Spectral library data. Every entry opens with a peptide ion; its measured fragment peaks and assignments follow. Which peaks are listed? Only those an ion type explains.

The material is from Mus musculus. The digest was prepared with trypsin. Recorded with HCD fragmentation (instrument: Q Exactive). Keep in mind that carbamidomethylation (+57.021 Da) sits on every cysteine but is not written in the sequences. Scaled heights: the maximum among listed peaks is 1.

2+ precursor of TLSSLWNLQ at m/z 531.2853
130.050 | 0.75 [y1-NH3]; 147.076 | 0.89 [y1]
159.091 | 0.25 [immonium W]; 183.113 | 0.03 [internal LS-H2O]
187.144 | 1.00 [a2]; 200.139 | 0.10 [internal NL-CO]
201.122 | 0.04 [internal LS]; 215.139 | 0.26 [b2]
228.134 | 0.09 [internal NL]; 243.133 | 0.05 [y2-NH3]
260.160 | 0.29 [y2]; 284.159 | 0.06 [b3-H2O]
301.130 | 0.14 [internal WN]; 302.171 | 0.04 [b3]
357.175 | 0.04 [y3-NH3]; 371.192 | 0.10 [b4-H2O]
389.199 | 0.04 [b4]; 414.213 | 0.12 [internal LWN]
474.292 | 0.03 [a5]; 484.276 | 0.08 [b5-H2O]
501.245 | 0.04 [internal SLWN]; 502.291 | 0.03 [b5]
543.258 | 0.06 [y4-NH3]; 688.365 | 0.03 [b6]
785.385 | 0.03 [b7-NH3]
Probability: 99%